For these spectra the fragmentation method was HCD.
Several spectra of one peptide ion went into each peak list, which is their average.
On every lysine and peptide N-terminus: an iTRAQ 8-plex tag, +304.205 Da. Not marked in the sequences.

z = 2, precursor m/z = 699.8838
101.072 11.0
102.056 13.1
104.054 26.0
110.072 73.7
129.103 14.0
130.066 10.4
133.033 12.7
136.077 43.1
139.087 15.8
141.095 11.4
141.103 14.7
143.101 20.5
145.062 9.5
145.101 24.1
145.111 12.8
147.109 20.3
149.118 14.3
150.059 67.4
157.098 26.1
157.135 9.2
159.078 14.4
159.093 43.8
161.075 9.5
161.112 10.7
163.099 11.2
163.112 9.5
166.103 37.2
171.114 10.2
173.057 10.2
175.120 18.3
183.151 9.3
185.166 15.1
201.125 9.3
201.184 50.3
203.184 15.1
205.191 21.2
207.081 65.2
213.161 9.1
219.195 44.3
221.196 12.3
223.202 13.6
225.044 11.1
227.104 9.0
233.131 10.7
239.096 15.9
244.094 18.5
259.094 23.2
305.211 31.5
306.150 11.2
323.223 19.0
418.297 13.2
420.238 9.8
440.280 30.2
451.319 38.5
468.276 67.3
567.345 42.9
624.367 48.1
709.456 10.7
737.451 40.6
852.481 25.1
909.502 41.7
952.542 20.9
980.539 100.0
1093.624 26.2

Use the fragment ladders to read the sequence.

The precursor at m/z 699.8838, charge 2+, has a neutral mass of 1397.753 Da.

Starting from water plus a proton (19.018), the y series reads from the C-terminus:
y1 150.059: +131.041 = M
y2 207.081: +57.022 = G
y3 306.150: +99.069 = V
What is left from the last y ion to MH+: 1092.61 = an open gap

The b-ion series, read from the N-terminus, with a start of 1.007 (one proton):
b1 468.276: +467.269 = Y with the terminal +304.21
b2 567.345: +99.069 = V
b3 624.367: +57.022 = G
b4 737.451: +113.084 = L/I
b5 852.481: +115.030 = a mass that would fit D
b6 909.502: +57.021 = G
b7 980.539: +71.037 = A
b8 1093.624: +113.085 = L/I
Gap from the last b ion to MH+ - H2O: 287.13 = tentatively M + R, or T + W, order unknown

Combined: YVGL[115.030 Da]GALVGM. These steps give only the mass of each gap. Any L could be I.

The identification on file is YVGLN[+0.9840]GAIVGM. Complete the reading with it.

N[+0.9840] weighs 115.027, for the gap of 115.030.
Total: 1397.753 Da calculated, 1397.753 Da from the precursor.

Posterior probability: 0.99
Peak annotations:
- 980.539: b7+
- 150.059: y1+
- 468.276: b1+
- 207.081: y2+
- 624.367: b3+
- 136.077: imm. Y
- 567.345: b2+
- 909.502: b6+
- 737.451: b4+
- 305.211: intact tag
- 440.280: a1+
- 1093.624: b8+
- 157.098: int. VG
- 104.054: imm. M
- 852.481: b5+
- 952.542: a7+
- 244.094: int. N[+0.9840]GA
- 185.166: int. IV-CO
- 129.103: int. VG-CO
- 306.150: y3+
- 709.456: a4+
- 171.114: int. GL
- 173.057: int. N[+0.9840]G
- 145.062: int. N[+0.9840]G-CO
- 213.161: int. IV